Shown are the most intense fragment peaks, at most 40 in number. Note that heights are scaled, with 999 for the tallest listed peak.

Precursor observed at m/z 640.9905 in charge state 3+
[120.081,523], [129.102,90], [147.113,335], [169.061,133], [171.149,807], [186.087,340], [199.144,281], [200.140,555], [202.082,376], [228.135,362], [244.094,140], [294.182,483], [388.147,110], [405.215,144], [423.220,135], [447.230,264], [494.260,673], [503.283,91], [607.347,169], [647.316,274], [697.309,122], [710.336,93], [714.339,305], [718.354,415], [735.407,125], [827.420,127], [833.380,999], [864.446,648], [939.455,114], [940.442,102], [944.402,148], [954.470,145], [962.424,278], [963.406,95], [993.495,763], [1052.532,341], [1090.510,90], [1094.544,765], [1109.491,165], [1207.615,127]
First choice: VVNSADQLTEEQIAEFK (confident)
PTMs: none | Elemental formula: C83H133N21O31 | Bond coverage: 11 of 16 | Order not shown by the fragments: N3-Q7
Fragment annotation:
120.081	immonium F
129.102	y1-H2O
147.113	y1
171.149	a2
199.144	b2
202.082	NS internal
244.094	DQ internal
294.182	y2
388.147	NSAD internal
405.215	y3-H2O
423.220	y3
494.260	y4
607.347	y5
697.309	b7-NH3
714.339	b7
735.407	y6
827.420	b8
864.446	y7
993.495	y8
1094.544	y9
1207.615	y10

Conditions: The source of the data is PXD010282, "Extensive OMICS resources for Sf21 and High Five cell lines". The study covers Spodoptera frugiperda and Trichoplusia ni. Sample details: strain: High Five; material: cells; extract: tryptic peptides, high pH reversed-phase prefractionated; method: MaxQuant Andromeda peak list, HCD FTMS. Digested with trypsin. The software merged each recognised isotope cluster into one peak at charge 1.